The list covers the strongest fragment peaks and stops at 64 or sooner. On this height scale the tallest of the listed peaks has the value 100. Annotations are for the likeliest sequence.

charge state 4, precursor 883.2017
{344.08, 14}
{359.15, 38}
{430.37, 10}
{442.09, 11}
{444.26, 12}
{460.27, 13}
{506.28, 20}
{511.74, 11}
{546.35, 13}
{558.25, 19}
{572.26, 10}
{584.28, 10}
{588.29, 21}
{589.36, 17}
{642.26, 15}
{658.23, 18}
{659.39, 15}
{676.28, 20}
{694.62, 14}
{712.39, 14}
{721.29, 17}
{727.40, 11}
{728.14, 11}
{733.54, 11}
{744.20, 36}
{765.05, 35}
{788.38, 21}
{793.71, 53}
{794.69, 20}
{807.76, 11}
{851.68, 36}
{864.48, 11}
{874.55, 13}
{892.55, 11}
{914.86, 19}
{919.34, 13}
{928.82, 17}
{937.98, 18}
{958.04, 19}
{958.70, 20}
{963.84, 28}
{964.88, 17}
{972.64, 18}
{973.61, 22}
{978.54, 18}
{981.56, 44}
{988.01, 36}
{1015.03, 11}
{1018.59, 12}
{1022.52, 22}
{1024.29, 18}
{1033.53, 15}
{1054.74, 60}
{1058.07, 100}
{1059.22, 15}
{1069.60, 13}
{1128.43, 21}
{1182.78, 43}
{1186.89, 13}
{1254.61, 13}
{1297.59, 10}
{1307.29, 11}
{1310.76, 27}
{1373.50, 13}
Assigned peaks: {"765.05": "y13++", "1022.52": "y19++", "1128.43": "y21++", "981.56": "y28+++", "460.27": "b4+", "588.29": "b6+", "1033.53": "b10+", "864.48": "b18++", "642.26": "b7-NH3+", "359.15": "y3+ or b3+", "793.71": "y14++ or b16++", "914.86": "b19++ or y26+++", "972.64": "y18++ or b20++"}
Candidate peptides:
  NMITGAAQMDGAILVVAATDGPMPQTHEHVLLAR as its M+1 isotope: 0.65
  NMITGAAQMDGAILVVAATDGPMPQ[+0.9840]THEHVLLAR: 0.15

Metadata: Sampled organism(s): Cutibacterium granulosum DSM 20700. Digested with trypsin. Recorded with CID fragmentation (instrument: Orbitrap Fusion Lumos). The fragment scans are low resolution (about ±0.5 m/z).